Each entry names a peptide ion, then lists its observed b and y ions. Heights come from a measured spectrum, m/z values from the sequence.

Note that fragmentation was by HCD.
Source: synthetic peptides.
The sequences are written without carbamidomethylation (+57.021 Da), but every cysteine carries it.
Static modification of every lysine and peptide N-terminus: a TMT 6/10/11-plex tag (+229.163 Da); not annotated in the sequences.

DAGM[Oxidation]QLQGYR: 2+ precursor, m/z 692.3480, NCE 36
175.1190=0.67 <y1>
345.1971=1.00 <b1>
416.2343=0.33 <b2>
748.3497=0.33 <b5>

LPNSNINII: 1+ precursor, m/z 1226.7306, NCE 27
343.2543=0.57 <b1>
440.3070=0.04 <b2>
554.3500=0.13 <b3>
641.3820=0.15 <b4>
755.4249=0.36 <b5>
868.5090=0.67 <b6>
884.4836=1.00 <y8>
982.5519=0.56 <b7>
1095.6360=0.97 <b8>

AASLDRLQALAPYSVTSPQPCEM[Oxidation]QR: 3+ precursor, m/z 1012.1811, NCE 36
175.1190=0.21 <y1>
301.2073=0.16 <b1>
303.1775=0.09 <y2>
372.2444=0.09 <b2>
418.6731=0.05 <y6 2+>
422.2479=0.12 <b6 2+>
450.2129=0.05 <y3>
459.2765=0.07 <b3>
531.2288=0.05 <y8 2+>
542.8193=0.12 <b8 2+>
572.3605=0.07 <b4>
578.3378=0.30 <b9 2+>
634.8798=0.63 <b10 2+>
670.3984=1.00 <b11 2+>
687.3875=0.33 <b5>
718.9248=0.16 <b12 2+>
739.2862=0.02 <y5>
800.4564=0.35 <b13 2+>
836.3389=0.26 <y6>
843.4886=0.07 <b6>
843.9725=0.56 <b14 2+>
893.5067=0.26 <b15 2+>
944.0305=0.28 <b16 2+>
987.5465=0.21 <b17 2+>
1061.4503=0.28 <y8>
1100.1022=0.14 <b19 2+>
1148.4823=0.14 <y9>
1155.6683=0.09 <b9>
1174.5779=0.05 <y20 2+>
1249.5300=0.14 <y10>
1268.7524=0.19 <b10>
1293.1652=0.02 <b22 2+>
1339.7896=0.47 <b11>
1348.5984=0.05 <y11>
1435.6304=0.02 <y12>
1695.7465=0.02 <y14>

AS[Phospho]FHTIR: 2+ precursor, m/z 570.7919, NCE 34
175.1190=1.00 <y1>
288.2030=0.18 <y2>
301.2073=0.19 <b1>
376.6701=0.06 <b4 2+>
389.2507=0.20 <y3>
427.1940=0.07 <b5 2+>
468.2057=0.08 <b2>
526.3096=0.11 <y4>
673.3780=0.34 <y5>

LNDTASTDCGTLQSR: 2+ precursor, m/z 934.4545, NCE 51
175.1190=0.60 <y1>
262.1510=0.17 <y2>
343.2543=0.43 <b1>
390.2096=0.08 <y3>
457.2972=0.29 <b2>
503.2936=0.07 <y4>
572.3242=1.00 <b3>
604.3413=0.02 <y5>
661.3628=0.04 <y6>
673.3718=0.33 <b4>
744.4089=0.19 <b5>
821.3934=0.11 <y7>
831.4410=0.06 <b6>
932.4886=0.01 <b7>
1047.5156=0.05 <b8>

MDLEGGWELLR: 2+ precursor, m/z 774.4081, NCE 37
175.1190=0.89 <y1>
288.2030=0.09 <y2>
361.2107=0.25 <b1>
401.2871=0.35 <y3>
476.2376=1.00 <b2>
530.3297=0.04 <y4>
589.3217=0.21 <b3>
716.4090=0.05 <y5>
718.3643=0.38 <b4>
773.4304=0.07 <y6>
775.3857=0.16 <b5>
830.4519=0.56 <y7>
832.4072=0.63 <b6>
959.4945=0.21 <y8>
1018.4865=0.37 <b7>
1072.5786=0.77 <y9>
1147.5292=0.67 <b8>
1187.6055=0.35 <y10>
1260.6132=0.25 <b9>
1373.6973=0.15 <b10>